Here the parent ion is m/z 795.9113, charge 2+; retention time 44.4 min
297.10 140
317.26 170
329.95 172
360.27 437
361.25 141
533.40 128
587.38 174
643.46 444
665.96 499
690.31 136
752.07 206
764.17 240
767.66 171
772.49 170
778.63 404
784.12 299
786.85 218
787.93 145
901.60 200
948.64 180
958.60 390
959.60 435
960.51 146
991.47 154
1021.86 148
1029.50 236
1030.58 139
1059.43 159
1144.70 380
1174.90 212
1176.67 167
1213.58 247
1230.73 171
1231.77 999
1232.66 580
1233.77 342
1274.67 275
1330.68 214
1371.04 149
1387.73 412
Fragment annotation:
- y3, 317.26
- b3, 360.27
- b3 isotope, 361.25
- y7, 643.46
- y14^2+, 665.96
- b7, 690.31
- y8, 772.49
- p-H2O^2+, 786.85
- y9, 901.60
- y10, 958.60
- y11, 1029.50
- y11 isotope, 1030.58
- b11-NH3, 1059.43
- y12, 1144.70
- y13, 1231.77
- y13 isotope, 1232.66
- b13, 1274.67
- y14, 1330.68
- b14, 1387.73
Leading candidate: M[+15.9949]IVSN[+0.9840]AGEEGAVVIGK
Probability: 0.95
Alternative assignments: none in contention
Chemical formula: C67H115N17O25S
Theoretical neutral mass: 1589.7971 Da
Error: +6.9 ppm
Explained intensity: 58%
Backbone bonds with an ion: 10 of 15
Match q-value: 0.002
Neutral mass: 1589.808 Da

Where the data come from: Origin (species): Granulicella sp. Recorded for this sample: strain: WH15; genome: CP042596; material: cells (cytosolic protein extract); time: day 4 of growth; medium: PSYL5 medium. Protein digestion was performed with trypsin. MS2 spectra: CID, acquired on LTQ Orbitrap Velos. Fragments were measured at unit resolution, so match them within 0.5 m/z.